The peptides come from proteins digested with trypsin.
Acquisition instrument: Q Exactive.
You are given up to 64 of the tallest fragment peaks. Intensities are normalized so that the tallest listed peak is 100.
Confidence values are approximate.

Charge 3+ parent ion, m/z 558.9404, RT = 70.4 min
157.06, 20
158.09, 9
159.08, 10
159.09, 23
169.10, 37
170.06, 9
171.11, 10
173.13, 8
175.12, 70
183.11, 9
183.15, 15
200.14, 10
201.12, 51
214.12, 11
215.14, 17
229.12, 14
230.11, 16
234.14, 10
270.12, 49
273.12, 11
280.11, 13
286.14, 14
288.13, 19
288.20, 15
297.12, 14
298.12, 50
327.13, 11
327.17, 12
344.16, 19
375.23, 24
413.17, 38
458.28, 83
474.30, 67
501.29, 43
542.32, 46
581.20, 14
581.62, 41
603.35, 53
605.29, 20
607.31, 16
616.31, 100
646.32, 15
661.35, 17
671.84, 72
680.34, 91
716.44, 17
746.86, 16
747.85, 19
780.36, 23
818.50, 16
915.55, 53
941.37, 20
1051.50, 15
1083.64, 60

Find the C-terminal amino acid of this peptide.
R = arginine.

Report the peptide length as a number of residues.
Residue count: 13.

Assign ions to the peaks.
y1+ 175.12, y3+ 375.23, y4+ 474.30, y5+ 603.35, y6+ 716.44, y8++ 501.29, y10++ 616.31, y11++ 680.34, y1-NH3+ 158.09, y10-H2O++ 607.31, y11-NH3++ 671.84, b2-H2O+ 298.12, b7-H2O+ 941.37, a2+ 288.13, int(VT-CO) 173.13, int(VT-H2O) 183.11, int(VT) 201.12, int(EV) 229.12, Imm-W 159.09

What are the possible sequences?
{"EWQDDRELEVVTR": "near certain"}

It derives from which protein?
Urokinase plasminogen activator surface receptor (Plaur, P35456), residues 54 to 66.

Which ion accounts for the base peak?
m/z 616.31 = y10++; the last 10 residues (DDRELEVVTR), charge 2+.

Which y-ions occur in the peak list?
y1, y3, y4, y5, y6, y8, y10 and y11.